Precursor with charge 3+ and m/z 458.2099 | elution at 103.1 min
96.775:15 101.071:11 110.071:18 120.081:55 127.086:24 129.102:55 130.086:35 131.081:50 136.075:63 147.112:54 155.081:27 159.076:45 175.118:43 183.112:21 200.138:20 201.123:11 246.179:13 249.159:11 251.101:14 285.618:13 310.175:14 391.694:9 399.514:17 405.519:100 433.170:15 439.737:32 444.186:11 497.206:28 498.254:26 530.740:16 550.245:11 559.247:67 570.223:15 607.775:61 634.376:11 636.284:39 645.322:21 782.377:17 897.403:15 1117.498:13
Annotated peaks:
110.071 imm(H)
120.081 imm(F)
127.086 int(GP-CO)
129.102 y1-H2O
130.086 y1-NH3
131.081 a2
136.075 imm(Y)
147.112 y1
155.081 int(GP)
159.076 b2
310.175 y2
391.694 y6++
405.519 y10+++
433.170 int(PGYD)
498.254 y4
530.740 y8++
550.245 y9-H2O++
559.247 y9++
607.775 y10++
636.284 y11++
645.322 y5
782.377 y6
897.403 y7
1117.498 y9
Best hit: TGPGYDHFSTYK
Confidence: confident
Modifications: none; Elemental formula: C63H85N15O20; Monoisotopic mass: 1371.6095 Da; Precursor error: -1.2 ppm; Explained intensity: 75%; Measured neutral mass: 1371.608 Da; Order not fixed by the main ion series: S9-T10

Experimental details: Sample conditions: organism: Synechococcus; treatment: cyanophage infection. The digestion used trypsin. Spectra from Q Exactive, fragmentation method HCD.